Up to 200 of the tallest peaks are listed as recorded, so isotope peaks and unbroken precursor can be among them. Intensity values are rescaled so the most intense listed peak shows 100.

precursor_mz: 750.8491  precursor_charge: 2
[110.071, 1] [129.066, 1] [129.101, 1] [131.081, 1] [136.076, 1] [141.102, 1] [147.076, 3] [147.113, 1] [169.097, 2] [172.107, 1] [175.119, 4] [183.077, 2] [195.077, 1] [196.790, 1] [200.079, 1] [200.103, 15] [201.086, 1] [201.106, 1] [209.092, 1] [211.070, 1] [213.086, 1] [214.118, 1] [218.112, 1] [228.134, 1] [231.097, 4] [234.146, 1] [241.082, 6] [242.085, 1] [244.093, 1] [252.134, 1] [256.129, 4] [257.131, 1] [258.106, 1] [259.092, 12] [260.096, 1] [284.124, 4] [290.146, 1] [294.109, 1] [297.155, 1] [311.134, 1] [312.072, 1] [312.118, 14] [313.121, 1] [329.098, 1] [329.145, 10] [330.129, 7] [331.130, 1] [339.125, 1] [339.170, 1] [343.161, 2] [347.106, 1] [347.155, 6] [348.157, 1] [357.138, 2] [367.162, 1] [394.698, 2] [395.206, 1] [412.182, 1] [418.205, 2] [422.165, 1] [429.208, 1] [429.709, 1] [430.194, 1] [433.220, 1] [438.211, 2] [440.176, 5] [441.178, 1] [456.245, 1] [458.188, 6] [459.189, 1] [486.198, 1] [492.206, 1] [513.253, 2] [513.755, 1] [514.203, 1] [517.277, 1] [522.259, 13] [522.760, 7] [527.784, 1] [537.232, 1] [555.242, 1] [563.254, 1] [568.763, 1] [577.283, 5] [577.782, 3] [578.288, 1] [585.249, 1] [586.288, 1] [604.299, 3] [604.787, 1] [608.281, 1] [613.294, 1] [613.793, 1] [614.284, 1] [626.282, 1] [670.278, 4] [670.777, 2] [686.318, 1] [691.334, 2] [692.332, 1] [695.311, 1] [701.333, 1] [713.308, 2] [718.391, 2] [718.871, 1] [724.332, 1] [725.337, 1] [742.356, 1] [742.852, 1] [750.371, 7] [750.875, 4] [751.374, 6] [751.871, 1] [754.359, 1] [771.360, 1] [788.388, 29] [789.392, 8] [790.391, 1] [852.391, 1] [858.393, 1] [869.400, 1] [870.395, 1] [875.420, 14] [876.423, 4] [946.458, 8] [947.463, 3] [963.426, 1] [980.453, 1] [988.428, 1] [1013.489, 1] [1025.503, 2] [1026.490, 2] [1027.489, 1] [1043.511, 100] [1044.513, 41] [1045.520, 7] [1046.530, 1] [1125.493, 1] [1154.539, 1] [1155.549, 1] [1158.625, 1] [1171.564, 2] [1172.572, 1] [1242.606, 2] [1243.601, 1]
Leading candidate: EEAQPASPSSVQDR
Assignment confidence: confident
Modified residues: none; Chemical formula: C60H97N19O26; Calculated mass: 1499.6852 Da; Precursor mass error: -1.0 ppm; Backbone bonds with an ion: 12 of 13; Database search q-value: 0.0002; Source protein: MIA SH3 domain ER export factor 3 (Mia3, A0ABK0LMS4); Residues: 1947-1960; Residues whose order the peaks leave open: none
Fragment assignments: {"175.119": "y1", "290.146": "y2", "418.205": "y3", "517.277": "y4", "604.299": "y5", "691.334": "y6", "788.388": "y7", "394.698": "y7++", "875.420": "y8", "438.211": "y8++", "946.458": "y9", "1043.511": "y10", "522.259": "y10++", "1171.564": "y11", "586.288": "y11++", "1242.606": "y12", "259.092": "b2", "330.129": "b3", "458.188": "b4", "555.242": "b5", "626.282": "b6", "713.308": "b7", "771.360": "y7-NH3", "858.393": "y8-NH3", "429.208": "y8-H2O++", "1025.503": "y10-H2O", "1026.490": "y10-NH3", "513.253": "y10-H2O++", "1154.539": "y11-NH3", "577.283": "y11-H2O++", "613.294": "y12-NH3++", "241.082": "b2-H2O", "312.118": "b3-H2O", "440.176": "b4-H2O", "537.232": "b5-H2O", "231.097": "a2", "430.194": "a4", "141.102": "internal PA-CO", "169.097": "internal PA", "172.107": "internal AQ-CO", "183.077": "internal EA-H2O", "200.103": "internal AQ", "201.086": "internal EA", "228.134": "internal VQ", "244.093": "internal QD", "256.129": "internal PAS", "297.155": "internal AQP", "311.134": "internal EAQ-H2O", "329.145": "internal EAQ", "343.161": "internal VQD", "201.106": "internal AQ iso1", "242.085": "b2-H2O iso1", "257.131": "internal PAS iso1", "260.096": "b2 iso1", "313.121": "b3-H2O iso1", "331.130": "b3 iso1", "429.709": "y8-H2O++ iso1", "441.178": "b4-H2O iso1", "459.189": "b4 iso1", "513.755": "y10-H2O++ iso1", "522.760": "y10++ iso1", "577.782": "y11-H2O++ iso1", "578.288": "y11-H2O++ iso2", "613.793": "y12-NH3++ iso1", "692.332": "y6 iso1", "789.392": "y7 iso1", "790.391": "y7 iso2", "876.423": "y8 iso1", "947.463": "y9 iso1", "1027.489": "y10-NH3 iso1", "1044.513": "y10 iso1", "1045.520": "y10 iso2", "1046.530": "y10 iso3", "1155.549": "y11-NH3 iso1", "1172.572": "y11 iso1", "1243.601": "y12 iso1"}

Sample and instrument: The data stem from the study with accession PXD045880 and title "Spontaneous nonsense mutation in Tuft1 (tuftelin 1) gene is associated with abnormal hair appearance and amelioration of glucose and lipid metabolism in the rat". The sample was obtained from Rattus norvegicus. Experimental condition: strain: BXH6 recombinant inbred; material: liver; genotype: Tuft1 nonsense mutant. The proteins underwent trypsin digestion. Acquisition: HCD on Orbitrap Exploris 480.